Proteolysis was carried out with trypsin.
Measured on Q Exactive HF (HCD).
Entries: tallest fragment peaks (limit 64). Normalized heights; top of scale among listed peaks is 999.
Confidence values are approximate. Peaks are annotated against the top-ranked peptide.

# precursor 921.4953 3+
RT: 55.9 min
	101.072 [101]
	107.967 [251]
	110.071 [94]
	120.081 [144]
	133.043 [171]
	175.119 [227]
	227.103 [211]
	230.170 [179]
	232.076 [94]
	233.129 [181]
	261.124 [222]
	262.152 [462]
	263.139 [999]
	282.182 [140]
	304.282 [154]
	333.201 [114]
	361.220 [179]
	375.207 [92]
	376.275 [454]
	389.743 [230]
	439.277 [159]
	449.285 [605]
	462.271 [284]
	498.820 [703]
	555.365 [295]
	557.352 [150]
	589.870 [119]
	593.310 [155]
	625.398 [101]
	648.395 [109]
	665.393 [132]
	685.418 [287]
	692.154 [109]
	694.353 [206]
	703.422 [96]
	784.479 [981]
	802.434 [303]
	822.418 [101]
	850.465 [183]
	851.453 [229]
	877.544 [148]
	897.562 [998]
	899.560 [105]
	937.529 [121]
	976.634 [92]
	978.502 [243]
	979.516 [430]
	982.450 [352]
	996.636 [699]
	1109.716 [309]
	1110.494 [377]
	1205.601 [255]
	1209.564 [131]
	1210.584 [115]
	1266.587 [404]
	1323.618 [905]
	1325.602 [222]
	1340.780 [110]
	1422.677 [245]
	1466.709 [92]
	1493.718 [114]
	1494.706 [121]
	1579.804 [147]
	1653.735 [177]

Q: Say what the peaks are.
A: 175.119 y1, 262.152 y2, 361.220 y3, 462.271 y4, 593.310 y5, 694.353 y6, 822.418 y7, 982.450 y8, 1110.494 y9, 1209.564 y10, 1266.587 y11, 1323.618 y12, 1422.677 y13, 1493.718 y14, 1653.735 y15, 557.352 b3, 685.418 b5, 784.479 b6, 897.562 b7, 996.636 b8, 1109.716 b9, 1340.780 b11, 232.076 internal-C[Carbamidomethyl]A, 101.072 immonium Q, 133.043 immonium C(cam), 230.170 cleaved tag

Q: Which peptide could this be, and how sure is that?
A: [TMT6plex]-VLDGAVLVLC[Carbamidomethyl]AVGGVQC[Carbamidomethyl]QTMTVSR (confidence 0.99)